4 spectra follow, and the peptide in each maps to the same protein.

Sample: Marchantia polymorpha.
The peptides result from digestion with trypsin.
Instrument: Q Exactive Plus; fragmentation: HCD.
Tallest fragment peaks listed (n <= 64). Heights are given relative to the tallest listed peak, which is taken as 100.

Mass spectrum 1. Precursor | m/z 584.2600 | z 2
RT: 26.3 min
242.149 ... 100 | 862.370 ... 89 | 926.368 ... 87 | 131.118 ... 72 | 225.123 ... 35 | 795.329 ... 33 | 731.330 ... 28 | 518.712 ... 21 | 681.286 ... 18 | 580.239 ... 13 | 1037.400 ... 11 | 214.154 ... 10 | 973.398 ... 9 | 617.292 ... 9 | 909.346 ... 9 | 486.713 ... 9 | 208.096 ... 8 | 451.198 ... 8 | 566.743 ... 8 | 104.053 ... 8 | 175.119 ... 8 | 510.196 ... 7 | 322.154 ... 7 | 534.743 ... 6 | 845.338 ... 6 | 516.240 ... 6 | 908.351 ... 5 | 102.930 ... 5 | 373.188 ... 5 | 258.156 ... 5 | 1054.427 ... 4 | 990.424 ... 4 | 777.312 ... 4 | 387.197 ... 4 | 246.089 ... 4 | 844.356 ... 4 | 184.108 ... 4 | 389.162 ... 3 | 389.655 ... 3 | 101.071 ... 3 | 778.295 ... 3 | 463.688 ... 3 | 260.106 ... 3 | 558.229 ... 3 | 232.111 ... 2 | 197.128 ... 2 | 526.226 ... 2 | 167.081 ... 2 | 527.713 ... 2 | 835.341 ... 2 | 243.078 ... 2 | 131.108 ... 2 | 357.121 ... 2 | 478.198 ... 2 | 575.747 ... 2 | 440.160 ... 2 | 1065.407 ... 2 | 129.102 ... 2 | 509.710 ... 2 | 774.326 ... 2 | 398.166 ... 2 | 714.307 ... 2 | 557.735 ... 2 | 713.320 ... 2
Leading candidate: LQMNTEEM(ox)R, probability 0.99
Assignments: Imm-Q 101.071 | Imm-M 104.053 | y1+ 175.119 | a2+ 214.154 | b2-NH3+ 225.123 | QM-CO internal 232.111 | b2+ 242.149 | MN internal 246.089 | y2-CH4SO+ 258.156 | QM internal 260.106 | y2+ 322.154 | b3+ 373.188 | y3-CH4SO+ 387.197 | y6-H2O++ 389.162 | y6-NH3++ 389.655 | y6++ 398.166 | y3+ 451.198 | y7++ 463.688 | y4-CH4SO+ 516.240 | y8-H2O++ 518.712 | y8++ 527.713 | parent-NH3++ 575.747 | y4+ 580.239 | y5-CH4SO+ 617.292 | y5+ 681.286 | y6-CH4SO+ 731.330 | y6-H2O+ 777.312 | y6-NH3+ 778.295 | y6+ 795.329 | y7-CH4SO+ 862.370 | y7-H2O+ 908.351 | y7-NH3+ 909.346 | y7+ 926.368 | y8-CH4SO+ 990.424 | y8-NH3+ 1037.400 | y8+ 1054.427

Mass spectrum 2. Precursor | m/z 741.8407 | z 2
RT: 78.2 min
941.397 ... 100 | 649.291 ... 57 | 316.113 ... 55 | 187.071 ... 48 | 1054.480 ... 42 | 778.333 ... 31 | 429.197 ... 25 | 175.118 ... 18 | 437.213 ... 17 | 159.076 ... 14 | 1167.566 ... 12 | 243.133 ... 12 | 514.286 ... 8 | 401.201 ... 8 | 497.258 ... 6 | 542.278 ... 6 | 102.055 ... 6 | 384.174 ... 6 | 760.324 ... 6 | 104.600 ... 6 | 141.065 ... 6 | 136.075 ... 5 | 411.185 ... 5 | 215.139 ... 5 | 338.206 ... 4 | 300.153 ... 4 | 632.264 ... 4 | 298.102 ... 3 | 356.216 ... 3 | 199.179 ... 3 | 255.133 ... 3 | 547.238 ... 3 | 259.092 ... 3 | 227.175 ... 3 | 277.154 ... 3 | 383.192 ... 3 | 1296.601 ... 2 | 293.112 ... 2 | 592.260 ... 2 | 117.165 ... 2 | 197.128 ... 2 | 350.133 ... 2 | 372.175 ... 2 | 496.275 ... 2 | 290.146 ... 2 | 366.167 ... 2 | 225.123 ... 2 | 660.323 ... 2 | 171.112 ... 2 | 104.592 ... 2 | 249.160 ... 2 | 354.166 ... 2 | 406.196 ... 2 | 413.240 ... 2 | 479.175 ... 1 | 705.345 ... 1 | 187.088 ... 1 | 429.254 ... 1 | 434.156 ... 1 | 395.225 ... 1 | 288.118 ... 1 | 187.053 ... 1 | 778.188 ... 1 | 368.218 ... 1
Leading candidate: GEELLYEPDFDR, probability 0.99
Assignments: Imm-E 102.055 | Imm-Y 136.075 | a2+ 159.076 | y1+ 175.118 | b2+ 187.071 | LL-CO internal 199.179 | EL-CO internal 215.139 | EL-H2O internal 225.123 | LL internal 227.175 | EL internal 243.133 | LY-CO internal 249.160 | EE internal 259.092 | LY internal 277.154 | a3+ 288.118 | y2+ 290.146 | YE internal 293.112 | b3-H2O+ 298.102 | b3+ 316.113 | ELL-H2O internal 338.206 | EEL-H2O internal 354.166 | ELL internal 356.216 | EEL internal 372.175 | a4+ 401.201 | LYE internal 406.196 | b4-H2O+ 411.185 | b4+ 429.197 | y3+ 437.213 | a5+ 514.286 | b5+ 542.278 | y5-NH3+ 632.264 | y5+ 649.291 | b6+ 705.345 | y6-H2O+ 760.324 | y6+ 778.333 | y7+ 941.397 | y8+ 1054.480 | y9+ 1167.566 | y10+ 1296.601

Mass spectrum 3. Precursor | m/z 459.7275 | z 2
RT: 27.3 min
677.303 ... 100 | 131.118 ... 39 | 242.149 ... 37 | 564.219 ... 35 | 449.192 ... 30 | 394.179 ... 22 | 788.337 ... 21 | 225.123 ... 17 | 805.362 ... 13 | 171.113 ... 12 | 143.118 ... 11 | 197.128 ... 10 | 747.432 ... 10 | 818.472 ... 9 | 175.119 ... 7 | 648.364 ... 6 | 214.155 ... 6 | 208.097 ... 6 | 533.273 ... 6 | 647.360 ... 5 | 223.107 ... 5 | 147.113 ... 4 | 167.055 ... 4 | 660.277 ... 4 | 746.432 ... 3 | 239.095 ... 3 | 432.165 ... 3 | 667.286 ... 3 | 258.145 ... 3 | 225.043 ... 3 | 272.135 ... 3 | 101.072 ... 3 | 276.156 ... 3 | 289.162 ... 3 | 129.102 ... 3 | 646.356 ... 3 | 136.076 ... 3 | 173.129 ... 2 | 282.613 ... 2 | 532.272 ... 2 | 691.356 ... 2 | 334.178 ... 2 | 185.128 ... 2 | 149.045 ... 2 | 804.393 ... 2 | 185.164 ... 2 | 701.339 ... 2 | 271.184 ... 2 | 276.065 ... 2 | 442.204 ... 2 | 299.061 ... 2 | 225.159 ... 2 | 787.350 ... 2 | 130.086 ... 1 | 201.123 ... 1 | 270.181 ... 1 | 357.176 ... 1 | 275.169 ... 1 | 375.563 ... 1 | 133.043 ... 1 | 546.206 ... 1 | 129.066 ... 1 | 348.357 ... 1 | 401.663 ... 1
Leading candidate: LQIDC(cam)NR, probability 0.99
Assignments: Imm-Q 101.072 | Imm-C(cam) 133.043 | y1+ 175.119 | a2+ 214.155 | b2-NH3+ 225.123 | b2+ 242.149 | y2-NH3+ 272.135 | DC(cam) internal 276.065 | y4++ 282.613 | y2+ 289.162 | QID internal 357.176 | y6-H2O++ 394.179 | y3-NH3+ 432.165 | y3+ 449.192 | y4-H2O+ 546.206 | y4+ 564.219 | y5-NH3+ 660.277 | y5+ 677.303 | y6-H2O+ 787.350 | y6-NH3+ 788.337 | y6+ 805.362

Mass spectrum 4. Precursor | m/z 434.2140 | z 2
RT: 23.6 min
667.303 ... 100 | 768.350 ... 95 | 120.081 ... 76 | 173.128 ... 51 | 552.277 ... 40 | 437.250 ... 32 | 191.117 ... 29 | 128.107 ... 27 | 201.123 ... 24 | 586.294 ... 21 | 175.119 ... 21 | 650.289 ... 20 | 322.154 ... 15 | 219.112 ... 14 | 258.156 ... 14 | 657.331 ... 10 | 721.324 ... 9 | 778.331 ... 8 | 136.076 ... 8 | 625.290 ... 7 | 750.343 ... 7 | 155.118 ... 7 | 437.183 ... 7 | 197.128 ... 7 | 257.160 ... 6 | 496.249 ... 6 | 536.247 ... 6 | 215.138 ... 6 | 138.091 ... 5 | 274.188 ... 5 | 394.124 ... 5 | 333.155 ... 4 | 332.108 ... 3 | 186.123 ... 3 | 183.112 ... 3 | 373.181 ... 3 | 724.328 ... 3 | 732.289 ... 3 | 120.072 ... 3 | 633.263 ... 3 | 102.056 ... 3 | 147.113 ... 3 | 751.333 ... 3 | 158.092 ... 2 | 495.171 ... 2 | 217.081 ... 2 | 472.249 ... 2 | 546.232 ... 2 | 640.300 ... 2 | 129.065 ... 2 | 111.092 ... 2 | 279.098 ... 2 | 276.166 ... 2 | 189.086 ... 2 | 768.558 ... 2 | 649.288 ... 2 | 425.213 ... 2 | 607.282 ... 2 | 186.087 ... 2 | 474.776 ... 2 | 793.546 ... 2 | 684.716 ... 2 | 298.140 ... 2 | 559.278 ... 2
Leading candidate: VTDDYVR, probability 0.99
Assignments: Imm-Y 136.076 | y1-NH3+ 158.092 | a2+ 173.128 | y1+ 175.119 | b2-H2O+ 183.112 | TD-CO internal 189.086 | b2+ 201.123 | TD internal 217.081 | y2-NH3+ 257.160 | y2+ 274.188 | DY internal 279.098 | b3-H2O+ 298.140 | TDD internal 332.108 | DDY internal 394.124 | parent-H2O++ 425.213 | y3+ 437.250 | TDDY internal 495.171 | y4+ 552.277 | y5-H2O+ 649.288 | y5+ 667.303 | y6-H2O+ 750.343 | y6+ 768.350
Probable second peptide in the scan: FANVDM(ox)R, 2+, precursor 434.70. Ions: b2+ 219.112 | y2+ 322.154 | b3+ 333.155 | y3+ 437.183 | y4+ 536.247 | y5+ 650.289 | y6+ 721.324

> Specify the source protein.
Uncharacterized protein (AXG93_2587s1150, A0A176WQK5).

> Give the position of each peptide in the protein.
LQMNTEEMR (87-95), LQIDCNR (96-102), GEELLYEPDFDR (189-200), VTDDYVR (360-366).

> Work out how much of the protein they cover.
Residue count: 35 covered of 453 total (8%).